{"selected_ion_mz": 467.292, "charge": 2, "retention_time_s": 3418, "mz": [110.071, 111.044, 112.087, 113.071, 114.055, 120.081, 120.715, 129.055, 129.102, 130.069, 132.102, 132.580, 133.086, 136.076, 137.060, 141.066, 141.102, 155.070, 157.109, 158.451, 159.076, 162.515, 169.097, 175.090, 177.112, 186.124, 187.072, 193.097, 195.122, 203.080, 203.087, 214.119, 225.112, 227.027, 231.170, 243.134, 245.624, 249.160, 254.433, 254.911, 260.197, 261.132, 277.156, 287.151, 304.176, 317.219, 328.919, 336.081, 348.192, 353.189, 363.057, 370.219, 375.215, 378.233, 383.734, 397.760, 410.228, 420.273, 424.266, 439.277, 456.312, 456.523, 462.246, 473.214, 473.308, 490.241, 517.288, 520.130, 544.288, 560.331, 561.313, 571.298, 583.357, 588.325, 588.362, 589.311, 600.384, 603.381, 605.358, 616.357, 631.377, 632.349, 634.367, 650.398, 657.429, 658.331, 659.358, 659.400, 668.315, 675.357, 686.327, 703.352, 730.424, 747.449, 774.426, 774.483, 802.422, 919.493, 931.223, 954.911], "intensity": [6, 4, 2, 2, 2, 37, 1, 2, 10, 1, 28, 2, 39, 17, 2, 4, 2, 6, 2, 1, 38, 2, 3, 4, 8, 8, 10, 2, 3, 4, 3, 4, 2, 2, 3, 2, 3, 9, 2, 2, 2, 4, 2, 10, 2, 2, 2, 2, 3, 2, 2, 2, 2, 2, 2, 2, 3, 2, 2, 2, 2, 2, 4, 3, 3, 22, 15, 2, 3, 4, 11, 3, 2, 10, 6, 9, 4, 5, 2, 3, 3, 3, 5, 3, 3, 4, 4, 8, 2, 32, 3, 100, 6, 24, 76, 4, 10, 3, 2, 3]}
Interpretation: IYAIGVGKL
Estimated probability: 90%
Intensity explained: 9%
Backbone bonds with an ion: 6 of 8
Protein match: Complement C2 (C2, P06681)
Protein positions: 408-416
Species: Homo sapiens
Identified fragments: y1 (132.102) | y2 (260.197) | y3 (317.219) | y5 (473.308) | y7 (657.429) | b2 (277.156) | b3 (348.192) | a2 (249.160) | Y immonium (136.076)
Likely co-fragmented peptide: DAFRVNVI, 2+, precursor 467.26. Ions: b2 (187.072) | y2 (231.170) | b4 (490.241) | b5 (589.311) | y5 (600.384) | b6 (703.352) | y6 (747.449) | b7 (802.422)

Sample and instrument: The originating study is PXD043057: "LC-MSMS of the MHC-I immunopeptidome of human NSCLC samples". Species of origin: Homo sapiens. Conditions of this sample: material: lung tumor tissue; clinical group: non-small cell lung carcinoma; extract: MHC class I immunoprecipitation (W6/32), eluted peptides. Proteolytic digestion was not part of the sample preparation. Spectra were acquired on orbitrap.